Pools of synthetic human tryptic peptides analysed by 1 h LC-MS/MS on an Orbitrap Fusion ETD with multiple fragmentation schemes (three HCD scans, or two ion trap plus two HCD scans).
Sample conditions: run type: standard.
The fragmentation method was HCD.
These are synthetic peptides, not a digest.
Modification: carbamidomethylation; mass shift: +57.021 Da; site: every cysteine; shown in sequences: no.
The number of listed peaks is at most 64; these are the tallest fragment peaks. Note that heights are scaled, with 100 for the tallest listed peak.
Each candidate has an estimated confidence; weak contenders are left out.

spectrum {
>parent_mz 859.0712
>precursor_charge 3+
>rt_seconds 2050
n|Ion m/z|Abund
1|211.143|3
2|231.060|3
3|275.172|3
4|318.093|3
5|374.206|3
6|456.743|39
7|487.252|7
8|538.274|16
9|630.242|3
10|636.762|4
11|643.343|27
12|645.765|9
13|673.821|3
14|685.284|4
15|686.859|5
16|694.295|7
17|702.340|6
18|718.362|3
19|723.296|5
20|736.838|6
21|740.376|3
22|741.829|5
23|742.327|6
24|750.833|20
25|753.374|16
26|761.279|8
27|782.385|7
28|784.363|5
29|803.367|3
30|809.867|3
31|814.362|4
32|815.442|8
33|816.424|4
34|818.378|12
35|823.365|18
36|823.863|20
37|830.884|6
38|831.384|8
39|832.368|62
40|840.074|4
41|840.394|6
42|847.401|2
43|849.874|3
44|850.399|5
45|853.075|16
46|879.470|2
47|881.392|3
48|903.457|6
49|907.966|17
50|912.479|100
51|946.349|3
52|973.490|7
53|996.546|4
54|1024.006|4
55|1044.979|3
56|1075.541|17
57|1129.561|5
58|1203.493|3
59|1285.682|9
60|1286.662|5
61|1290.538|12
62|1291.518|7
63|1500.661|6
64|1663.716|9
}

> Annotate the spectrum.
275.17: y2 +QK | 487.25: y4 +PD | 702.34: y6 +NT | 912.48: y8 +PI | 456.74: y8++ | 1075.54: y9 +Y | 538.27: y9++ | 1285.68: y11 +PL | 643.34: y11++ | 686.86: y12++ +S | 907.97: y16++ | 973.49: y17++ +M | 1024.01: y18++ +T | 1129.56: y20++ +PN | 753.37: y20+++ | 782.39: y21+++ +S | 231.06: b2 +DD | 318.09: b3 +S | 630.24: b6 +PNT | 761.28: b7 +M | 946.35: b9 +GQ | 1203.49: b11 +KE | 1290.54: b12 +S | 645.77: b12++ | 694.30: b13++ +P | 1500.66: b14 +L | 750.83: b14++ | 1663.72: b15 +Y | 832.37: b15++ | 1044.98: b19++ | 636.76: b12-H2O++ | 685.28: b13-H2O++ | 741.83: b14-H2O++ | 742.33: b14-NH3++ | 823.37: b15-H2O++ | 823.86: b15-NH3++ | 853.08: p-H2O+++ | 211.14: int. PL | 374.21: int. PLY

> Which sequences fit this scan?
DDSPNTMGQKESPLYPINTPDQK
Confidence in the match: 0.99